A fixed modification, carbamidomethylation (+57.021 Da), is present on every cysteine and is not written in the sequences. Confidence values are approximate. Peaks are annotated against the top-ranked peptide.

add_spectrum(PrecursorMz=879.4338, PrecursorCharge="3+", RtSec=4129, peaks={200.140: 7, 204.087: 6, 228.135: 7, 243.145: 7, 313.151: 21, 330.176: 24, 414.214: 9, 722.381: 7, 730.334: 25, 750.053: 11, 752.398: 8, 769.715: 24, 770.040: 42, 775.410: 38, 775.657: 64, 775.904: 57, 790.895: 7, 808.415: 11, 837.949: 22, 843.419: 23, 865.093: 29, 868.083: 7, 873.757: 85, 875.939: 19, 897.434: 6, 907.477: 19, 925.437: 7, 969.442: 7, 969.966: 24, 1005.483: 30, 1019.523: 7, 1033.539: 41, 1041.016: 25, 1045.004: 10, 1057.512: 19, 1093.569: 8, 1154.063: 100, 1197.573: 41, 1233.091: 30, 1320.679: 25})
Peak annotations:
- b2, 243.15
- b3-17, 313.15
- b3, 330.18
- y6, 730.33
- y7, 843.42
- p-17^3, 873.76
- y15^2, 875.94
- b17^2, 897.43
- y17^2, 969.97
- y18^2, 1005.48
- y19^2, 1041.02
- y9, 1057.51
- y21^2, 1154.06
- y22^2, 1197.57
- y23^2, 1233.09
Likeliest peptide: [Carbamyl]-KASPEAASTPRDPIDVDLPEEAER
Certainty: 90%
Modifications: carbamylation on the N-terminus
Calculated mass: 2635.2726 Da
Precursor mass error: +2.7 ppm
Explained intensity: 50%
Protein match: Protein PML (PML, P29590)
Location: 401-424
Organism: Homo sapiens
Precursor neutral mass: 2635.280 Da
Order not shown by the fragments: P4-E5, S8-T9, P10-D15, V16-D17, P19-R24

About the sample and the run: Sample organism: Homo sapiens. Sample details: strain: U2OS; treatment: hydroxyurea; time: 24 h; extract: His10-SUMO-2 conjugate purification (denaturing). The peptides result from digestion with trypsin. Fragmentation: HCD.